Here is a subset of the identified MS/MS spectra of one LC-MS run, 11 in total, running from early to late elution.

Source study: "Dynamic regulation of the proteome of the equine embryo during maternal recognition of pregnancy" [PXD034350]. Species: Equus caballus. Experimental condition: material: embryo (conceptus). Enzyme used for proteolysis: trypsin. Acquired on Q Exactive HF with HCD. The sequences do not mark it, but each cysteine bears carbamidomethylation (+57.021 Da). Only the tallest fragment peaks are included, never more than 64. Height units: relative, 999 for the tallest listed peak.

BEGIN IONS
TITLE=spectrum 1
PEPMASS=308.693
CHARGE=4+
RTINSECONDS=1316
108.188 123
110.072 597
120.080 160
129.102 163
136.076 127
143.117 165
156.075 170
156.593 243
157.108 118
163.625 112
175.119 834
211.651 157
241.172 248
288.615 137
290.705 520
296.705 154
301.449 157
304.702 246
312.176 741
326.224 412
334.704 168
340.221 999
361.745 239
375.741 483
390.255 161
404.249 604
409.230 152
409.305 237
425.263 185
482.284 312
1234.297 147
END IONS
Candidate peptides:
1. RRPVVAAGLHR | 99%
Modifications: none
Molecular formula: C53H94N22O12
Explained intensity: 58%
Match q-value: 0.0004
Observed mass: 1230.743 Da
Order taken from the database: P3-V5
Peak identities:
y1: 175.119
y2: 312.176
y2 2+: 156.593
y3: 425.263
y4: 482.284
b2 2+: 157.108
b5 2+: 304.702
b6 2+: 340.221
b7 2+: 375.741
b8 2+: 404.249
imm H: 110.072

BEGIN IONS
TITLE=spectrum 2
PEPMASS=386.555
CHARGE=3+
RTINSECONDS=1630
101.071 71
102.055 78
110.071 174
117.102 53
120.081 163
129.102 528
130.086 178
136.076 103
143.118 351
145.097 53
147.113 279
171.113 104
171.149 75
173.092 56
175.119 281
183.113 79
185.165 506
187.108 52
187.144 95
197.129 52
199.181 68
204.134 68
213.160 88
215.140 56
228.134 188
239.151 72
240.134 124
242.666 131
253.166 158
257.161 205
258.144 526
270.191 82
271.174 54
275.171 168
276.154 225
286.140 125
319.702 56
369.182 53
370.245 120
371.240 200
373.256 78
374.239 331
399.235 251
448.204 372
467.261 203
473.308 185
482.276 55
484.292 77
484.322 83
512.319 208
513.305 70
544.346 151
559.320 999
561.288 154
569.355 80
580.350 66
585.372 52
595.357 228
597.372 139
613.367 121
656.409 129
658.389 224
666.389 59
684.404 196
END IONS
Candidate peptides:
1. KAAVNLLGDEK | 99%
Modifications: none
Molecular formula: C50H88N14O17
Explained intensity: 32%
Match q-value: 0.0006
Observed mass: 1156.643 Da
Order taken from the database: K1-A3, G8-D9
Peak identities:
y1: 147.113
y2: 276.154
y4: 448.204
y5: 561.288
b3: 271.174
b4: 370.245
b5: 484.292
b6: 597.372
y1-H2O: 129.102
y1-NH3: 130.086
y2-H2O: 258.144
b2-NH3: 183.113
b3-H2O: 253.166
b5-NH3: 467.261
b6-NH3: 580.350
internal LGD: 286.140
imm E: 102.055

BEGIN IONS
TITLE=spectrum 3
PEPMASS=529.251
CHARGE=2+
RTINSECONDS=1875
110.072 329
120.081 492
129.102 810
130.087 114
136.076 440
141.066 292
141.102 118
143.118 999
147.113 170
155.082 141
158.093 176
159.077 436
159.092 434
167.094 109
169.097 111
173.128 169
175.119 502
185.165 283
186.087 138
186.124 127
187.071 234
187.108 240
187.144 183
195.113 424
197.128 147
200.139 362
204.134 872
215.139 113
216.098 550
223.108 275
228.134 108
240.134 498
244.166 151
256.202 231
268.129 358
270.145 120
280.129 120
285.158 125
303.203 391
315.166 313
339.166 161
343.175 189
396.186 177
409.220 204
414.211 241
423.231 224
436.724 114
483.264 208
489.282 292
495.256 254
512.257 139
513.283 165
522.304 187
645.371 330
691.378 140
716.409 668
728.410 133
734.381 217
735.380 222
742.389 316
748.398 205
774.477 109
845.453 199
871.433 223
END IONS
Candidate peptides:
1. DAEGYIYAR | 98%
Modifications: none
Molecular formula: C47H68N12O16
Explained intensity: 16%
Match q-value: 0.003
Observed mass: 1056.487 Da
Order taken from the database: D1-A2, G4-Y5, Y7-A8
Peak identities:
y1: 175.119
y3: 409.220
y4: 522.304
y6: 742.389
y7: 871.433
b2: 187.071
y1-NH3: 158.093
a2: 159.077
imm Y: 136.076

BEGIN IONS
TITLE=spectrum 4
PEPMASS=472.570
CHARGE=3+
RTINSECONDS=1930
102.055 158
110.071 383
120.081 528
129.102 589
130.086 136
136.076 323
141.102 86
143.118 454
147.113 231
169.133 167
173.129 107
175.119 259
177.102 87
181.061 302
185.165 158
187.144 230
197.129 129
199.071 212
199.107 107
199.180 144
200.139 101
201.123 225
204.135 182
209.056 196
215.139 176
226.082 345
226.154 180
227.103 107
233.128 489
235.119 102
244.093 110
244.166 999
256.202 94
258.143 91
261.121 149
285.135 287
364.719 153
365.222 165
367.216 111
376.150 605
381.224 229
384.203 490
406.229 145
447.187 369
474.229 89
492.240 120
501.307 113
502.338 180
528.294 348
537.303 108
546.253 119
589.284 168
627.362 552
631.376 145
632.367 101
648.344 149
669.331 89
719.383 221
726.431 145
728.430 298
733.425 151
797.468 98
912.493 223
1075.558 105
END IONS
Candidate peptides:
1. ENPYDAVVFHPK | 99%
Modifications: none
Molecular formula: C66H94N16O19
Explained intensity: 50%
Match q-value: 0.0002
Observed mass: 1414.688 Da
Order taken from the database: E1-N2
Peak identities:
y1: 147.113
y2: 244.166
y3: 381.224
y4: 528.294
y5: 627.362
y6: 726.431
y7: 797.468
y8: 912.493
y9: 1075.558
b2: 244.093
y1-H2O: 129.102
y1-NH3: 130.086
y2-H2O: 226.154
b2-H2O: 226.082
a1: 102.055
internal PYD: 376.150
internal VFH: 384.203
internal PYDA: 447.187
internal PYDAV: 546.253
imm H: 110.071
imm F: 120.081
imm Y: 136.076

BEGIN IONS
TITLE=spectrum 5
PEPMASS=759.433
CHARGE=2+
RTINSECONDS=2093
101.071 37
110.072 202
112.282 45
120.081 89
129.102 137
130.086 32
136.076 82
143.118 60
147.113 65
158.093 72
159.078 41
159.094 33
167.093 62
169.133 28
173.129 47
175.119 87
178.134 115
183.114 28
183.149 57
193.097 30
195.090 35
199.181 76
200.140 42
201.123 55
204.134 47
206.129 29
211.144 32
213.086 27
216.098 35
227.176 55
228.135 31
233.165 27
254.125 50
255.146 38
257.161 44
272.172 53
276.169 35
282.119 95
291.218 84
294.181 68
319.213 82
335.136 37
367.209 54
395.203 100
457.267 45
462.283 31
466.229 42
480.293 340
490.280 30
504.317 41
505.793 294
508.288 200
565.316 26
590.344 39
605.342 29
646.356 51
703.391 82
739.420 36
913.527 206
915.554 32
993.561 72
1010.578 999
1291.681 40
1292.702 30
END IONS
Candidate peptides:
1. ILSGHPPLGFLNPR | 99%
Modifications: none
Molecular formula: C71H112N20O17
Explained intensity: 69%
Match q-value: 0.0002
Observed mass: 1516.851 Da
Order taken from the database: S3-H5, P7-L8, G9-N12
Peak identities:
y1: 175.119
y2: 272.172
y6: 703.391
y8: 913.527
y8 2+: 457.267
y9: 1010.578
y9 2+: 505.793
y12: 1291.681
b2: 227.176
b5: 508.288
b6: 605.342
y1-NH3: 158.093
y2-NH3: 255.146
y9-NH3: 993.561
b5-H2O: 490.280
a2: 199.181
a5: 480.293
internal GH-CO: 167.093
internal LS-CO: 173.129
internal LS-H2O: 183.114
internal PL-CO: 183.149
internal GH: 195.090
internal LN-CO: 200.140
internal LS: 201.123
internal PL: 211.144
internal LN: 228.135
internal SGH: 282.119
internal LSGH: 395.203
imm H: 110.072
imm F: 120.081

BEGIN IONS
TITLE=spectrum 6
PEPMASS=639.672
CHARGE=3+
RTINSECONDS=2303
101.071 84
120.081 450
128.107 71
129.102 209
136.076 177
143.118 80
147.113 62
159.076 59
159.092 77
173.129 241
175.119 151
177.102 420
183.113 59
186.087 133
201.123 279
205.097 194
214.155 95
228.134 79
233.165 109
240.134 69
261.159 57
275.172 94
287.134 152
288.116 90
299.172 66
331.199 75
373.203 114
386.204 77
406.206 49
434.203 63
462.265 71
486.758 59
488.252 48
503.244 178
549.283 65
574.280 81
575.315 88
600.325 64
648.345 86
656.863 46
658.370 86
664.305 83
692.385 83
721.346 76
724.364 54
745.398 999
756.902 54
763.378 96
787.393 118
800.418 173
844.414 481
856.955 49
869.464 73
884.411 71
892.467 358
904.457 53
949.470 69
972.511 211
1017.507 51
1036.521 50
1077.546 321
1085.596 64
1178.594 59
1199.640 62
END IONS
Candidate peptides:
1. GFLSEALNLKGPDESIAR | 99%
Modifications: none
Molecular formula: C84H137N23O28
Explained intensity: 35%
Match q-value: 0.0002
Observed mass: 1915.994 Da
Order taken from the database: G1-F2, P12-D13, E14-A17
Peak identities:
y1: 175.119
y5: 575.315
y7: 787.393
y8: 844.414
y9: 972.511
y9 2+: 486.758
y10: 1085.596
y11: 1199.640
y11 2+: 600.325
y12 2+: 656.863
y13 2+: 692.385
y14 2+: 756.902
y15 2+: 800.418
y16 2+: 856.955
b2: 205.097
y12-NH3 2+: 648.345
a2: 177.102
internal SEA: 288.116
internal ALN: 299.172
imm F: 120.081
Probable co-eluting peptide: VTGQFPWSSLR, 2+, precursor 639.34. Ions: b2 201.123, b4 386.204, y4 462.265, y6 745.398, y7 892.467, y9 1077.546, y10 1178.594

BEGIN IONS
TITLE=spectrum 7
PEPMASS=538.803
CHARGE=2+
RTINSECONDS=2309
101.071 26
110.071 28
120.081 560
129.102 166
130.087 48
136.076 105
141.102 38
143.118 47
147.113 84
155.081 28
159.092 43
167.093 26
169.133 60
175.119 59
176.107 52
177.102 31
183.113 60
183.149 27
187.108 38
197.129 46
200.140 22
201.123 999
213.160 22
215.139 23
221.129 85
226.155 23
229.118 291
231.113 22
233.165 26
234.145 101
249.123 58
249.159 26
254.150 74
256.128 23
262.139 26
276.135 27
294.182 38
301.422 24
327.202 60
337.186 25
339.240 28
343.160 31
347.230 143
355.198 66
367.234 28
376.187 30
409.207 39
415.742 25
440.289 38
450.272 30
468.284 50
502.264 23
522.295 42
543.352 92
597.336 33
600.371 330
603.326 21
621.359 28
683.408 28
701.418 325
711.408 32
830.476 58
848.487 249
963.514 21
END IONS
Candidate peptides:
1. DLFTGPVLSK | 99%
Modifications: none
Molecular formula: C50H81N11O15
Explained intensity: 75%
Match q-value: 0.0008
Observed mass: 1075.591 Da
Order taken from the database: D1-L2, P6-V7
Peak identities:
y1: 147.113
y2: 234.145
y3: 347.230
y5: 543.352
y6: 600.371
y7: 701.418
y8: 848.487
b2: 229.118
b3: 376.187
y1-H2O: 129.102
y1-NH3: 130.087
y7-H2O: 683.408
y8-H2O: 830.476
y8-H2O 2+: 415.742
a2: 201.123
internal GP: 155.081
internal PV-CO: 169.133
internal PV: 197.129
internal VL: 213.160
internal FT-CO: 221.129
internal FT-H2O: 231.113
internal FT: 249.123
internal GPV: 254.150
internal TGP: 256.128
internal TGPV: 355.198
internal GPVL: 367.234
imm F: 120.081

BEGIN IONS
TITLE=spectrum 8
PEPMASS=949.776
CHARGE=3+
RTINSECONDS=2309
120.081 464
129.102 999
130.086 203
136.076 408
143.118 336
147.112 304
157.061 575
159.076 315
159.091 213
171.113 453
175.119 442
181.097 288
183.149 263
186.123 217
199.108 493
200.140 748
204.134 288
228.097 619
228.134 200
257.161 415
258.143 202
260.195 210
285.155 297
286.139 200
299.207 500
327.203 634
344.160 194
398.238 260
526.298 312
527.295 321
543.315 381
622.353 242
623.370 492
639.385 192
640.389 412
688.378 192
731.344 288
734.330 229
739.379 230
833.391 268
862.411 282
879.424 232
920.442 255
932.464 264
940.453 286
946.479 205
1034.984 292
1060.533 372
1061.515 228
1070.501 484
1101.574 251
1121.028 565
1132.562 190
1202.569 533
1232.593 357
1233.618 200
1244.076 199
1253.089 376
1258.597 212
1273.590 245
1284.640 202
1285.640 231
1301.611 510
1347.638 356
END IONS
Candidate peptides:
1. SSAPTYTATEDTFKDTANLVREDSEV | 90%
Modifications: none
Molecular formula: C120H187N31O49
Explained intensity: 37%
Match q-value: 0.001
Observed mass: 2846.306 Da
Order taken from the database: S1-A3, T9-K14, T16-A17, R21-V26
Peak identities:
y6: 734.330
y7: 833.391
y8: 946.479
y9: 1060.533
y11: 1232.593
y12: 1347.638
y18 2+: 1034.984
y19 2+: 1070.501
y20 2+: 1121.028
y21 2+: 1202.569
y22 2+: 1253.089
y23 2+: 1301.611
y19-H2O 2+: 1061.515
y22-H2O 2+: 1244.076
b2-H2O: 157.061
b3-H2O: 228.097
internal NLV: 327.203
internal ANLV: 398.238
imm F: 120.081
imm Y: 136.076

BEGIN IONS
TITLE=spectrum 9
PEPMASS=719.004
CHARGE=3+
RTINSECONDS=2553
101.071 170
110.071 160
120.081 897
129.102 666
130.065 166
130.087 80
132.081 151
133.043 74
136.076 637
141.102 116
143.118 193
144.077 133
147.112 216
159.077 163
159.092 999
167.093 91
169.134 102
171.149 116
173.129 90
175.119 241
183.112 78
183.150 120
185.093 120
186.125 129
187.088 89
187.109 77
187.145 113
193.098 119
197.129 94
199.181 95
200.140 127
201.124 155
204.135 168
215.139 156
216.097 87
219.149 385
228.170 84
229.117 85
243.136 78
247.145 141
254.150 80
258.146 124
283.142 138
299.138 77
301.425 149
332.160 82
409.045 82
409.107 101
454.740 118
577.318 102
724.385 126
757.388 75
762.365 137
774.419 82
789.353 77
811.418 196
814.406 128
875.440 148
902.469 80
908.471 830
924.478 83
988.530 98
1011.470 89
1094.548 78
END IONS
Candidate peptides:
1. FVSEYGYQSWPSFSTLEK | 90%
Modifications: none
Molecular formula: C102H139N21O31
Explained intensity: 58%
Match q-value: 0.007
Observed mass: 2153.990 Da
Order taken from the database: F1-V2, S3-S9, S14-E17
Peak identities:
y1: 147.112
y5: 577.318
y6: 724.385
y7: 811.418
y8: 908.471
y8 2+: 454.740
y9: 1094.548
b2: 247.145
y1-H2O: 129.102
y1-NH3: 130.087
y2-H2O: 258.146
a2: 219.149
internal PS: 185.093
internal VS: 187.109
internal TL-CO: 187.145
internal TL-H2O: 197.129
internal TL: 215.139
internal QS: 216.097
internal PSF: 332.160
imm Q: 101.071
imm F: 120.081
imm Y: 136.076
imm W: 159.092

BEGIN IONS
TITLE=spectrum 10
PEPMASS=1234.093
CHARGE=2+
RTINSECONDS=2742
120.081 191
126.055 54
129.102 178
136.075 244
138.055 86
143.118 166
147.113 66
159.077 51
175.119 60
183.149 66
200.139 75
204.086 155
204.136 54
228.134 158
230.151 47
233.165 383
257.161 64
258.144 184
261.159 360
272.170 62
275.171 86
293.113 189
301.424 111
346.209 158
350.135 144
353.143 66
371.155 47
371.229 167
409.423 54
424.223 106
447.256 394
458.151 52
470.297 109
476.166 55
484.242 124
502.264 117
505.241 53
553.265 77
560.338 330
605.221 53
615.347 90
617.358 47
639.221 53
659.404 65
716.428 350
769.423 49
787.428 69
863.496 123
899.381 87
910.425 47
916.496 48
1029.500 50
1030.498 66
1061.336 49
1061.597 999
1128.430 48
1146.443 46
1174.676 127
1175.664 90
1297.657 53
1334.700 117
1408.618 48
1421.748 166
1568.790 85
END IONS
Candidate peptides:
1. FIYEGSSDFSCLPTFGVITAQK | 99%
Modifications: only the fixed ones
Molecular formula: C113H167N25O35S
Explained intensity: 68%
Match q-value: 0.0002
Observed mass: 2466.171 Da
Order taken from the database: F1-I2, G5-D8, P13-T14
Peak identities:
y1: 147.113
y2: 275.171
y3: 346.209
y4: 447.256
y5: 560.338
y6: 659.404
y7: 716.428
y8: 863.496
y10: 1061.597
y11: 1174.676
y12: 1334.700
y13: 1421.748
b2: 261.159
b3: 424.223
b4: 553.265
b8: 899.381
y1-H2O: 129.102
y2-H2O: 257.161
y2-NH3: 258.144
a2: 233.165
internal YE: 293.113
internal YEG: 350.135
internal GVIT: 371.229
internal PTFGV: 502.264
internal PTFGVI: 615.347
imm F: 120.081
imm Y: 136.075

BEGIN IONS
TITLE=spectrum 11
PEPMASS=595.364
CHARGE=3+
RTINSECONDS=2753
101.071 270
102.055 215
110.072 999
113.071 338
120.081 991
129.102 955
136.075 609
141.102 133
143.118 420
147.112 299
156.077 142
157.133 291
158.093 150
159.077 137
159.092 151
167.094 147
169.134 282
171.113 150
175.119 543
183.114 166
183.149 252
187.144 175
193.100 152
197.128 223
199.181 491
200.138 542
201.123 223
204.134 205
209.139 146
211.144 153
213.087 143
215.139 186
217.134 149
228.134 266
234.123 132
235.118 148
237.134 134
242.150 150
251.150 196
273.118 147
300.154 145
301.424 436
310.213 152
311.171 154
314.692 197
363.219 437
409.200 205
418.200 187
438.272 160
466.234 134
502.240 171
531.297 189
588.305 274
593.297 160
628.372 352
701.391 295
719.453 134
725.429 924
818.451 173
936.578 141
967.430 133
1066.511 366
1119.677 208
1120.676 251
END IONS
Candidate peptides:
1. NLPVLQPLALPPGLSVR | 90%
Modifications: none
Molecular formula: C83H142N22O21
Explained intensity: 25%
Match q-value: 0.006
Observed mass: 1783.070 Da
Order taken from the database: N1-L2, P3-Q6, P7-L10, P12-V16
Peak identities:
y1: 175.119
y6: 628.372
y6 2+: 314.692
y7: 725.429
y7 2+: 363.219
y11: 1119.677
b2: 228.134
y1-NH3: 158.093
a2: 200.138
internal LPV: 310.213
internal PVLQ: 438.272
imm Q: 101.071
y11 M+1: 1120.676